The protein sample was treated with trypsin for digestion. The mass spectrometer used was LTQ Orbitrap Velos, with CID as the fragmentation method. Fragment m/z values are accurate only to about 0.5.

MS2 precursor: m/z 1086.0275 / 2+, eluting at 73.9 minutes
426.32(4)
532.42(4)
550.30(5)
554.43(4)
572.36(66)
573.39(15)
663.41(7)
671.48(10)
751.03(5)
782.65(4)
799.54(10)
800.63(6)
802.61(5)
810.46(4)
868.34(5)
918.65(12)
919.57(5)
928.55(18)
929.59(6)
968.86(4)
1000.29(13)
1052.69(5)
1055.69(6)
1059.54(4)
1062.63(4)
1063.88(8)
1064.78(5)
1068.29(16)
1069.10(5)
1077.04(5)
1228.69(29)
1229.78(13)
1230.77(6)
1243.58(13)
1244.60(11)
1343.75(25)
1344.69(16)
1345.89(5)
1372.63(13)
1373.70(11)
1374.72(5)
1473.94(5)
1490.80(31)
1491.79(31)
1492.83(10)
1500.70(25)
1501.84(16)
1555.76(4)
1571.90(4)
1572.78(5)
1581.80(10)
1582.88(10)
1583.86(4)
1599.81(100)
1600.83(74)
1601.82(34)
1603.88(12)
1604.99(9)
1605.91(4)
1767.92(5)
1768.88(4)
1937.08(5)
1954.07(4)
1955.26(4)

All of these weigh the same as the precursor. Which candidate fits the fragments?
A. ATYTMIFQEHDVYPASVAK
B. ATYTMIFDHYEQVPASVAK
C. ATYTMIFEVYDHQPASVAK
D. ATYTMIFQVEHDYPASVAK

ATYTMIFDHYEQVPASVAK, choice B.

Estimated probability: 99%
Fragment assignments:
m/z 550.30: b5-H2O+
m/z 554.43: y6-H2O+
m/z 572.36: y6+
m/z 573.39: y6+ 13C
m/z 663.41: b6-H2O+
m/z 671.48: y7+
m/z 751.03: b12++
m/z 799.54: y8+
m/z 800.63: y8+ 13C
m/z 802.61: y14++
m/z 810.46: b7-H2O+
m/z 918.65: y16++
m/z 928.55: y9+
m/z 929.59: y9+ 13C
m/z 1000.29: y17++
m/z 1062.63: b9-H2O+
m/z 1077.04: precursor-H2O++
m/z 1228.69: y11+
m/z 1229.78: y11+ 13C
m/z 1243.58: b10+
m/z 1244.60: b10+ 13C
m/z 1343.75: y12+
m/z 1344.69: y12+ 13C
m/z 1372.63: b11+
m/z 1373.70: b11+ 13C
m/z 1490.80: y13+
m/z 1491.79: y13+ 13C
m/z 1500.70: b12+
m/z 1501.84: b12+ 13C
m/z 1581.80: b13-H2O+
m/z 1582.88: b13-NH3+
m/z 1583.86: b13-NH3+ 13C
m/z 1599.81: b13+
m/z 1600.83: b13+ 13C
m/z 1603.88: y14+
m/z 1604.99: y14+ 13C
m/z 1767.92: b15+
m/z 1768.88: b15+ 13C
m/z 1937.08: b17-NH3+
m/z 1954.07: b17+
m/z 1955.26: b17+ 13C